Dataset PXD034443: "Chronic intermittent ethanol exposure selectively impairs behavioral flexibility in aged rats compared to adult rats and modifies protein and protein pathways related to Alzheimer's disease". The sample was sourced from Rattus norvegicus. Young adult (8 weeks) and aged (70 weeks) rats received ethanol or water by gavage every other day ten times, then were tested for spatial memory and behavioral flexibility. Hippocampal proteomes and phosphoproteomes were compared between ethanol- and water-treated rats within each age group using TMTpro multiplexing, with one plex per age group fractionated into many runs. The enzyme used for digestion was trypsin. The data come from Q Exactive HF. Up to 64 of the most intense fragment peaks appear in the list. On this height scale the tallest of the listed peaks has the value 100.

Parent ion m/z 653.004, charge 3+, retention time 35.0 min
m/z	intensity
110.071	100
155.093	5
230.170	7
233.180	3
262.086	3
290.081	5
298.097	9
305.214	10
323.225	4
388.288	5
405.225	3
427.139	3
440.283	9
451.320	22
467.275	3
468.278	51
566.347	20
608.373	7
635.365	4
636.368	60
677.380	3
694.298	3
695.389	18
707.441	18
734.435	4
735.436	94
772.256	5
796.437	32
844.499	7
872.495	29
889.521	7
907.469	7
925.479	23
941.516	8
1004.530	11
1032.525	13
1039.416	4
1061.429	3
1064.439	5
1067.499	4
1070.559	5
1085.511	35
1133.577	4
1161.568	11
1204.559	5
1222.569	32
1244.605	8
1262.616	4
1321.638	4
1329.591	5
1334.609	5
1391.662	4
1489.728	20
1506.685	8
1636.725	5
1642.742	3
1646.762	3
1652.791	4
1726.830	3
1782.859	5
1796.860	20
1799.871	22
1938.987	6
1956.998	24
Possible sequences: {"(+304.21)-YPAVHC(+57.02)ETEDK(+304.21)": "high"}
Modifications: a TMTpro tag on the N-terminus, carbamidomethylation on C6 and a TMTpro tag on K11 | Formula: C73[13C]14H135N17[15N]4O27S | Explained intensity: 82% | Cleavages seen: 9 of 10 | From protein: Solute carrier family 15 member 2 (Slc15a2, Q63424) | Organism: Rattus norvegicus | Precursor neutral mass: 1955.990 Da | Residues the ladder does not order: P2-A3
Marked peaks: immonium H at 110.071 | C(+57.02)E-CO internal at 262.086 | C(+57.02)E internal at 290.081 | HC(+57.02) internal at 298.097 | whole tag at 305.214 | PAVH internal at 405.225 | HC(+57.02)E internal at 427.139 | a1 at 440.283 | y1 at 451.320 | b1 at 468.278 | y2 at 566.347 | a3 at 608.373 | b3 at 636.368 | y3-H2O at 677.380 | PAVHC(+57.02)E internal at 694.298 | y3 at 695.389 | a4 at 707.441 | b4 at 735.436 | y4 at 796.437 | a5 at 844.499 | b5 at 872.495 | y5-H2O at 907.469 | y5 at 925.479 | a6 at 1004.530 | b6 at 1032.525 | y6-H2O at 1067.499 | y6 at 1085.511 | a7 at 1133.577 | b7 at 1161.568 | y7-H2O at 1204.559 | y7 at 1222.569 | b8-H2O at 1244.605 | b8 at 1262.616 | y8 at 1321.638 | b9 at 1391.662 | y10 at 1489.728 | b10 at 1506.685 | parent at 1956.998